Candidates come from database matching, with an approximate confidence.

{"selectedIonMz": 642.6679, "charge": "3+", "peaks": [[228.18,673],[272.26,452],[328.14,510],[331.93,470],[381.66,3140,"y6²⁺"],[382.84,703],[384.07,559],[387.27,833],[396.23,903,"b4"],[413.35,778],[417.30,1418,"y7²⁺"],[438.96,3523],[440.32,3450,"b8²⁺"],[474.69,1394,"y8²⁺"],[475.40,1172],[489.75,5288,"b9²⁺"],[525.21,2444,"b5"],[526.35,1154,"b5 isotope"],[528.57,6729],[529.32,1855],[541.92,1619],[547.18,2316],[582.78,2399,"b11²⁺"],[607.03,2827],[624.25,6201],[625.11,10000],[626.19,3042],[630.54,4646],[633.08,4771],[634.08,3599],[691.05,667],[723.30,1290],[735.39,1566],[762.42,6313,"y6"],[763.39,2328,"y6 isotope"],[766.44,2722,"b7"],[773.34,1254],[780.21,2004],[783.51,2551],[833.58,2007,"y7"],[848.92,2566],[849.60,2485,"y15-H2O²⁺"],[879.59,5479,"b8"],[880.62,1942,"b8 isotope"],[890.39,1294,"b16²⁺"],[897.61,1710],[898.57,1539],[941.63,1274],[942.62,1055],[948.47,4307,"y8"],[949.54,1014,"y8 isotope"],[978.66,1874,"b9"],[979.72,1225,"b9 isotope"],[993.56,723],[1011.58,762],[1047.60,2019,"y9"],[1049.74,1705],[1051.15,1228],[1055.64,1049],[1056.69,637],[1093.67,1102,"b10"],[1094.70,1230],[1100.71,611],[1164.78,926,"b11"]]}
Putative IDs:
1. LPQGEQLLVDAPEM(+15.99)IEK (confidence 90%)
PTMs: oxidation on M14
Chemical formula: C84H140N20O29S
Monoisotopic mass: 1924.9816 Da
Mass error: +0.2 ppm
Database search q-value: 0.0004
Neutral mass: 1924.982 Da
Order not fixed by the main ion series: L1-G4, Q6-L7, P12-E16

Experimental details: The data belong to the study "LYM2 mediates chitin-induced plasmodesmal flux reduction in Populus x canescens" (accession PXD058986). Biological source: Populus tremula x Populus alba. Sample conditions: strain: INRA 717-1B4; material: leaf; extract: chitin bead affinity pull-down, SDS-PAGE gel slice in-gel tryptic digest. enzyme=trypsin. Mass spectrometer used: LTQ Orbitrap Velos. Expect fragment mass errors of up to 0.5 m/z.